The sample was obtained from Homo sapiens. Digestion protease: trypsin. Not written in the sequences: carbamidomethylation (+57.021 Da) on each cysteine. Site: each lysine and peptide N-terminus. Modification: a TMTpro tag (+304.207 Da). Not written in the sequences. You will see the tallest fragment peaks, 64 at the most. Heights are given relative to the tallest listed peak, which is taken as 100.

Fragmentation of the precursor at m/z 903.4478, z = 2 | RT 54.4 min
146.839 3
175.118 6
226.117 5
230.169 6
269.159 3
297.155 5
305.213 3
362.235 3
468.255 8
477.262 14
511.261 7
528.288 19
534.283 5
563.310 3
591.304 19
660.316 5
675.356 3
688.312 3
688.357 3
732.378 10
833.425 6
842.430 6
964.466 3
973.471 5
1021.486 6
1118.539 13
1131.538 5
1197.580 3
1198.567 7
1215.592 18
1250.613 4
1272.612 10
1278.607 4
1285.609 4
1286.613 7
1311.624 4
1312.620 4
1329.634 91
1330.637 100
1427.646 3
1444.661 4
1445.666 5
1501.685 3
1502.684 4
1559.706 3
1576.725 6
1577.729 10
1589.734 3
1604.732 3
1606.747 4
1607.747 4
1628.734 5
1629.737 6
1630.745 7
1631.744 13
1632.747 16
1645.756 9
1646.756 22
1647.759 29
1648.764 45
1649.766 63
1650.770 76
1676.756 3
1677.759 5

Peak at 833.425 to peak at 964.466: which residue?
The spacing of 131.041 matches methionine (M), whose residue mass is 131.040.

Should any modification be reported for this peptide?
Negative.

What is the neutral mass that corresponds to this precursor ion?
The expression (m/z − 1.00728) × 2 evaluates to 1804.881 Da.

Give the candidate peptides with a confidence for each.
GDGGPPGMTGFPGAAGR, probability 0.99

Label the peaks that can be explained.
175.118 = y1 | 226.117 = int PGA | 297.155 = int PGAA | 305.213 = tag ion | 362.235 = b1 | 477.262 = b2 | 511.261 = y6-NH3 | 528.288 = y6 | 534.283 = b3 | 563.310 = a4 | 591.304 = b4 | 675.356 = y7 | 688.357 = b5 | 732.378 = y8 | 833.425 = y9 | 842.430 = b7 | 964.466 = y10 | 973.471 = b8 | 1021.486 = y11 | 1118.539 = y12 | 1131.538 = b10 | 1197.580 = y13-H2O | 1198.567 = y13-NH3 | 1215.592 = y13 | 1250.613 = a11 | 1272.612 = y14 | 1278.607 = b11 | 1311.624 = y15-H2O | 1312.620 = y15-H2O iso1 | 1329.634 = y15 | 1330.637 = y15 iso1 | 1427.646 = y16-NH3 | 1444.661 = y16 | 1445.666 = y16 iso1